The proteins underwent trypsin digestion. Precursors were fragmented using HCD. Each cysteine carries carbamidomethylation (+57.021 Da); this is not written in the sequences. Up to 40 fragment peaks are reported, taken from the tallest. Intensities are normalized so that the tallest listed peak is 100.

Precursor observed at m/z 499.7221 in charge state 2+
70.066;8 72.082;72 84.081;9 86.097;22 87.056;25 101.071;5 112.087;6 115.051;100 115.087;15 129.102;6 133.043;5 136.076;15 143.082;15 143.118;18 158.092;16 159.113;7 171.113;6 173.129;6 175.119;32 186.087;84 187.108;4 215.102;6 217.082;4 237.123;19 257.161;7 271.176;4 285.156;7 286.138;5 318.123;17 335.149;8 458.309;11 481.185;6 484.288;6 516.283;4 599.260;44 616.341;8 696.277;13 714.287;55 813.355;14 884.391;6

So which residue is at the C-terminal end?
Arginine, i.e. R.

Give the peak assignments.
175.119 = y(1) +R; 335.149 = y(2) +C; 599.260 = y(4) +TY; 714.287 = y(5) +D; 813.355 = y(6) +V; 884.391 = y(7) +A; 115.051 = b(1) +[Carbamyl]-A; 186.087 = b(2) +A; 285.156 = b(3) +V; 318.123 = y(2)-NH3; 481.185 = y(3)-NH3; 696.277 = y(5)-H2O; 87.056 = a(1); 158.092 = a(2); 257.161 = a(3); 143.118 = internal AV-CO; 171.113 = internal AV; 187.108 = internal VD-CO; 215.102 = internal VD; 217.082 = internal DT; 286.138 = internal AVD; 72.082 = V immonium; 112.087 = R-NH3 immonium; 133.043 = C(cam) immonium; 136.076 = Y immonium

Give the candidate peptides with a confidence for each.
[Carbamyl]-AAVDTYCR
P(correct): 0.99